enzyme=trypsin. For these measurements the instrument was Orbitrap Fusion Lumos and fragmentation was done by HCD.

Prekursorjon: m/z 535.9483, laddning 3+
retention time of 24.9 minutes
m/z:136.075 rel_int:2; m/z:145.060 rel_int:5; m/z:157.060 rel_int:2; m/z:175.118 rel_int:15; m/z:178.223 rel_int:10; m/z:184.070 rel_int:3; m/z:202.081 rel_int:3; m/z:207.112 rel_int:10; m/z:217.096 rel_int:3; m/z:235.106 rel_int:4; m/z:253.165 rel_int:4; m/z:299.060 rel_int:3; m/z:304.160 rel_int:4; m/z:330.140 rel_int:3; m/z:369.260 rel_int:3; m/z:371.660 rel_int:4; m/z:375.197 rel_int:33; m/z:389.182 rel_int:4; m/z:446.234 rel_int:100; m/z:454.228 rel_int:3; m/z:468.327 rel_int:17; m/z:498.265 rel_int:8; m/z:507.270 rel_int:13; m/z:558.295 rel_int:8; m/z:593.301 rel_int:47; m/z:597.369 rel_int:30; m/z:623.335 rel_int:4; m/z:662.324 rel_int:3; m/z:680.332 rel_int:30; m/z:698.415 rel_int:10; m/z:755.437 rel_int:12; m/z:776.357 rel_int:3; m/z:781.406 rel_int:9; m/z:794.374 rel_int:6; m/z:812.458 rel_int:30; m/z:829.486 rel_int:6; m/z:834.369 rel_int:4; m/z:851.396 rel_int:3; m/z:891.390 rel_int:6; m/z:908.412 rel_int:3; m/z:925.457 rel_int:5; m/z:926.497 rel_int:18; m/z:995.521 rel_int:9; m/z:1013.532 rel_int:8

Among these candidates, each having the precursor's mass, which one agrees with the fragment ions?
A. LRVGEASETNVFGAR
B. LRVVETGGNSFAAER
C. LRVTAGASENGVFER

B: LRVVETGGNSFAAER.

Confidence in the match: 0.99
Ion assignments: 175.118 y1; 184.070 int NS-H2O; 202.081 int NS; 207.112 int SF-CO; 217.096 int SF-H2O; 235.106 int SF; 253.165 b2-NH3; 304.160 y2; 330.140 int TGGN; 369.260 b3; 375.197 y3; 389.182 y7-NH3^2; 446.234 y4; 468.327 b4; 498.265 b10-H2O^2; 507.270 b10^2; 593.301 y5; 597.369 b5; 662.324 y6-H2O; 680.332 y6; 698.415 b6; 755.437 b7; 794.374 y7; 812.458 b8; 834.369 y8-NH3; 851.396 y8; 891.390 y9-NH3; 908.412 y9; 926.497 b9; 995.521 b10-H2O; 1013.532 b10